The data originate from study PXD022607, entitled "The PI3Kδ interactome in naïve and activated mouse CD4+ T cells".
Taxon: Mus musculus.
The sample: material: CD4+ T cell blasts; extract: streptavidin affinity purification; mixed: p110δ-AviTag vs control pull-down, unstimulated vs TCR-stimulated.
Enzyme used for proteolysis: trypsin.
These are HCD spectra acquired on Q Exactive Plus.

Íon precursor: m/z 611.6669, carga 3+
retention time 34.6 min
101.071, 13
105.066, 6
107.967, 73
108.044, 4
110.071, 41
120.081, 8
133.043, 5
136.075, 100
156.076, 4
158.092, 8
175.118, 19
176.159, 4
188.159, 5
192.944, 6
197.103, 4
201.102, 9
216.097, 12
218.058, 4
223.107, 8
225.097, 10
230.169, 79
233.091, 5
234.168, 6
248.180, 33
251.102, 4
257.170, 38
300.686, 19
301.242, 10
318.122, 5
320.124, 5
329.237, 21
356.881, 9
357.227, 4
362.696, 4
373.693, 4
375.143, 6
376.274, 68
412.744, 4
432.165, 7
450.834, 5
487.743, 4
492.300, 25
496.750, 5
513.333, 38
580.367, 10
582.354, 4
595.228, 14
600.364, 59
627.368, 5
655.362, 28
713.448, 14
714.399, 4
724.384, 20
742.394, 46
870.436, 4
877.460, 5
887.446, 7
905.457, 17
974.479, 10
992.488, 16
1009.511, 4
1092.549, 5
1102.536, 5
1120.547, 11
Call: (tmt)-VYYSYSQISHK(tmt)
Probability: 99%
Mods: a TMT 6/10/11-plex tag on the N-terminus and a TMT 6/10/11-plex tag on K11
Molecular formula: C80[13C]8H131N17[15N]2O23
Calculated monoisotopic mass: 1831.9874 Da
Error: -4.7 ppm
Intensity explained: 73%
Protein's organism: Mus musculus
Fragment ions:
136.075  Imm-Y
230.169  cleaved tag
376.274  y1
600.364  y3
742.394  b4
110.071  Imm-H
257.170  y2^2+
513.333  y2
655.362  b3
492.300  b2
329.237  b1
724.384  b4-H2O
300.686  y3^2+
905.457  b5
992.488  b6
713.448  y4
101.071  Imm-Q
216.097  int SQ
1120.547  b7
225.097  int SH
974.479  b6-H2O
301.242  a1
223.107  int YS-CO
887.446  b5-H2O
877.460  a5
627.368  a3
1102.536  b7-H2O
233.091  int YS-H2O
1092.549  a7
251.102  int YS
714.399  a4
197.103  int SH-CO
582.354  y3-H2O
357.227  y4^2+
412.744  y5-NH3^2+